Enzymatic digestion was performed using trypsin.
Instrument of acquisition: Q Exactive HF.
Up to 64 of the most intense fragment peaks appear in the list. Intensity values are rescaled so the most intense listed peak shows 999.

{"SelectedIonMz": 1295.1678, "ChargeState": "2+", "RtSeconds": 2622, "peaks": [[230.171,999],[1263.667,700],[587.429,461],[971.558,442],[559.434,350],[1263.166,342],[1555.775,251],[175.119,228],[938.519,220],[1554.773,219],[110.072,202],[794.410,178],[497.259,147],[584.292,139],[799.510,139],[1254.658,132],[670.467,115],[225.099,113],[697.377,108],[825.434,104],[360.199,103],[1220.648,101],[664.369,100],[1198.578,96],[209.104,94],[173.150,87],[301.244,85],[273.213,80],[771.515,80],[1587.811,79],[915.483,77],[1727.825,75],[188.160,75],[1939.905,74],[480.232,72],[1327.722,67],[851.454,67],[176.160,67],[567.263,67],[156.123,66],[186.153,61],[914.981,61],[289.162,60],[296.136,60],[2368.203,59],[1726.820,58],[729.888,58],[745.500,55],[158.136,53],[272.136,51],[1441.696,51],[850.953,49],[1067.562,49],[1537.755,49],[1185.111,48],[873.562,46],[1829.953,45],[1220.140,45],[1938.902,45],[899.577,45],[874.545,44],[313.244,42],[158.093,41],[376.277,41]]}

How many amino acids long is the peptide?
18 residues.

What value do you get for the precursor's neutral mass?
Using (m/z − 1.00728) × 2, the mass is 2588.321 Da.

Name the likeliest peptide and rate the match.
(tmt)-K(tmt)M(ox)EGDLNEMEIQLSHANR, very high

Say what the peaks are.
H immonium 110.072, y1-NH3 158.093, y1 175.119, cleaved tag 230.171, y2-NH3 272.136, y2 289.162, SHA internal 296.136, y3 360.199, y4-NH3 480.232, y4 497.259, a1 559.434, y5-NH3 567.263, y5 584.292, b1 587.429, b2-CH4SO 670.467, y6 697.377, b3-CH4SO 799.510, y7 825.434, y8 938.519, b5-CH4SO 971.558, y9 1067.562, parent-CH4SO++ 1263.166, parent-CH4SO++ M+1 1263.667, b8-CH4SO 1327.722, y12 1441.696, y13-NH3 1537.755, y13 1554.773, y13 M+1 1555.775, b10-CH4SO 1587.811, y15 1726.820, y15 M+1 1727.825, y17-CH4SO 1938.902, y17-CH4SO M+1 1939.905

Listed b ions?
b1.

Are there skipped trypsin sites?
No cut occurred after K1, so the count is 1.